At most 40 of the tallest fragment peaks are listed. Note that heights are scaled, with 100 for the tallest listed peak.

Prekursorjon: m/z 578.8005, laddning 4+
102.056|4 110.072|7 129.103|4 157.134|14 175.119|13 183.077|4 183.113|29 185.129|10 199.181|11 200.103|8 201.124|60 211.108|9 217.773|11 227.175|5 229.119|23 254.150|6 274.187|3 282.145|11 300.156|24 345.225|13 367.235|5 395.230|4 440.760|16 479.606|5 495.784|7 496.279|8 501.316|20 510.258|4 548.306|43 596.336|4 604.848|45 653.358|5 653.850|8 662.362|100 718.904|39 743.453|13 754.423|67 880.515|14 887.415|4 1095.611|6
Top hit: ILAQITGTEHLKESEADNTK(+114.04), 45%; or ILAQITGTEHLK(+114.04)ESEADNTK, 10%; or anything else, 45%
The fragments leave the site open.
Measured neutral mass: 2311.173 Da
Annotation under the best match: {"887.415": "y_15(2+)", "227.175": "b_2", "199.181": "a_2", "102.056": "E immonium", "110.072": "H immonium"}

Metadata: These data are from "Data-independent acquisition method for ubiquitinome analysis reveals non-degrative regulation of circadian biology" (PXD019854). The sample analysed here came from Homo sapiens. The sample: strain: U2OS; material: cells; treatment: MG132 (proteasome inhibitor); dose: 10 µM; time: 4 h; medium: DMEM with 10% fetal bovine serum; extract: diGly (K-ε-GG) antibody enrichment; fraction: pool P1. Protein digestion was performed with trypsin. Spectra were recorded on Q Exactive using HCD fragmentation.